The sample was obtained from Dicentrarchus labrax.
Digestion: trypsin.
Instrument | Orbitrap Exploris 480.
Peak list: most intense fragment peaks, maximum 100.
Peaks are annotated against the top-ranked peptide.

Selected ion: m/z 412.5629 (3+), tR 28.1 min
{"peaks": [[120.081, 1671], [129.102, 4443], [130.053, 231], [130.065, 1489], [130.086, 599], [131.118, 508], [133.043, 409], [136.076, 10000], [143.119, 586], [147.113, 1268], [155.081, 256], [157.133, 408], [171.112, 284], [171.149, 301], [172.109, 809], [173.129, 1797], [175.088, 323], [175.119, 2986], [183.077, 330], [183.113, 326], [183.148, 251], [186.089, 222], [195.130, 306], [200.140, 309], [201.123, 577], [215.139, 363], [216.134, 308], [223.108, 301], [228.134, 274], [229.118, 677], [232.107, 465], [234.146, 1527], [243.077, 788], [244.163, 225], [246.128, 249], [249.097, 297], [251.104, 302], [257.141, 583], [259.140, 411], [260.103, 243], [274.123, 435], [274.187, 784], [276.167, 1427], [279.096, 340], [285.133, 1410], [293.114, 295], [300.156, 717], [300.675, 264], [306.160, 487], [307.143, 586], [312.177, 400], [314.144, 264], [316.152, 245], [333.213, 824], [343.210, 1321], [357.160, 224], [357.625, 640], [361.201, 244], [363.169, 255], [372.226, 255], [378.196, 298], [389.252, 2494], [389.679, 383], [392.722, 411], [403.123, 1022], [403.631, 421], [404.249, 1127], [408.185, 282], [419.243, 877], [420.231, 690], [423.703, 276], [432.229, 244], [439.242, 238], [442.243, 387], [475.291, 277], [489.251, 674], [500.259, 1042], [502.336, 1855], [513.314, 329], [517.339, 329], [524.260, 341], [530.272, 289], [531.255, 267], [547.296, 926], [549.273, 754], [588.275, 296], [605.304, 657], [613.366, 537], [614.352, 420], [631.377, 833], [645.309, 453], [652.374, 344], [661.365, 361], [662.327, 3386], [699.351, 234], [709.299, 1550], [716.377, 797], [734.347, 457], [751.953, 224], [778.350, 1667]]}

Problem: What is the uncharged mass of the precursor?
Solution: By the relation M = (m/z − 1.00728) × 3, M is 1234.667 Da.

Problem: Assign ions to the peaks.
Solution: 175.119: y1 | 276.167: y2 | 389.252: y3 | 195.130: y3^2 | 502.336: y4 | 631.377: y5 | 442.243: b4 | 605.304: b5 | 734.347: b6 | 259.140: y2-17 | 372.226: y3-17 | 613.366: y5-18 | 614.352: y5-17 | 120.081: b2-18^2 | 588.275: b5-17 | 314.144: QGQ internal | 136.076: imm Y

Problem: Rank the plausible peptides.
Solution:
#1 KQGQYEILTR (prob. 0.99)

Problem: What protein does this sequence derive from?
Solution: Inter-alpha-trypsin inhibitor heavy chain H3 (A0A8P4KAF5), residues 177 to 186; the same sequence is also encoded elsewhere (other genes: 5).